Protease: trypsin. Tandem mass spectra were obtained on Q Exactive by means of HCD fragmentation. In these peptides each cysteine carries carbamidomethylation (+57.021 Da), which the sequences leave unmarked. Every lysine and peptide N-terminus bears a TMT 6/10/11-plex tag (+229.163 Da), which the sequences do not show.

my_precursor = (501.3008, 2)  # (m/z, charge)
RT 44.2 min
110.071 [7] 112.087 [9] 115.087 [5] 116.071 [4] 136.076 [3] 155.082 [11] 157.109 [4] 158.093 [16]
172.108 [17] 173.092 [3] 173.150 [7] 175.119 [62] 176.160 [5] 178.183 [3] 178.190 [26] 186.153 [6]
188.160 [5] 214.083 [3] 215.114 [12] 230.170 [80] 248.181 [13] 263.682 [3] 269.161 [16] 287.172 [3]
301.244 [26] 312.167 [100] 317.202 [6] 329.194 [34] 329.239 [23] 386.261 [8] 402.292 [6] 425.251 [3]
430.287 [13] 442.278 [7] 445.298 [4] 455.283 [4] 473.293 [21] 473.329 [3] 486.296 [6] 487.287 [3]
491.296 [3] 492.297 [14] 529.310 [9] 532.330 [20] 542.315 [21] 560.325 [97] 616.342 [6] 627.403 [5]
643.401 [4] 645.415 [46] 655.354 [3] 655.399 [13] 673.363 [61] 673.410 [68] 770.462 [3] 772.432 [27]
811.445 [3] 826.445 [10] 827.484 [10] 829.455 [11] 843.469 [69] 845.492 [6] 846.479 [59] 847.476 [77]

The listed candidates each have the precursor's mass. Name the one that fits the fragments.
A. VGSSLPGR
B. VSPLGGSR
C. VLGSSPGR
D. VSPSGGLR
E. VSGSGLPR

The peptide is VGSSLPGR (A).

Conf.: 99%
Ion assignments: 112.087 (immonium R-NH3); 155.082 (internal-PG); 157.109 (y1-H2O); 158.093 (y1-NH3); 175.119 (y1); 215.114 (y2-NH3); 230.170 (tag ion); 301.244 (a1); 312.167 (y3-NH3); 329.194 (y3); 329.239 (b1); 386.261 (b2); 425.251 (y4-NH3); 442.278 (y4); 445.298 (a3); 455.283 (b3-H2O); 473.293 (b3); 492.297 (prec-H2O^2); 529.310 (y5); 532.330 (a4); 542.315 (b4-H2O); 560.325 (b4); 616.342 (y6); 645.415 (a5); 655.354 (y7-H2O); 655.399 (b5-H2O); 673.363 (y7); 673.410 (b5); 770.462 (b6); 827.484 (b7)